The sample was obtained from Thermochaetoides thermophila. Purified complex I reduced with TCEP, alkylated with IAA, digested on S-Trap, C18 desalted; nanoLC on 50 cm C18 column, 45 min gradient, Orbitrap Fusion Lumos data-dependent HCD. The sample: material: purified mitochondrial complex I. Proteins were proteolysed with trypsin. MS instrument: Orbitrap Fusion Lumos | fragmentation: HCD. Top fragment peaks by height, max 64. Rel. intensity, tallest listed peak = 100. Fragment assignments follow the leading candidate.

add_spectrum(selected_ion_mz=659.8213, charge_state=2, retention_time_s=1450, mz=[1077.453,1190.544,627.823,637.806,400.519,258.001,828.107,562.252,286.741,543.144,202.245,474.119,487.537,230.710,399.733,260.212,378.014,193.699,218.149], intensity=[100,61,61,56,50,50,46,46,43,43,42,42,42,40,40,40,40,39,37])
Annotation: y2 218.149 | y9 1077.453 | y10 1190.544 | parent-CH4SO++ 627.823
Match: KLYYEAGEM[Oxidation]AK
P(correct): 90%
Chemical formula: C59H91N13O19S; Monoisotopic mass: 1317.6275 Da; Intensity explained: 28%; Cleavages seen: 3 of 10; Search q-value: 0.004; Protein: Dihydrolipoamide acetyltransferase component of pyruvate dehydrogenase complex (CTHT_0009610, G0S0D3); Species: Chaetomium thermophilum; Observed mass: 1317.628 Da; Residues whose order the peaks leave open: Y3-M9, A10-K11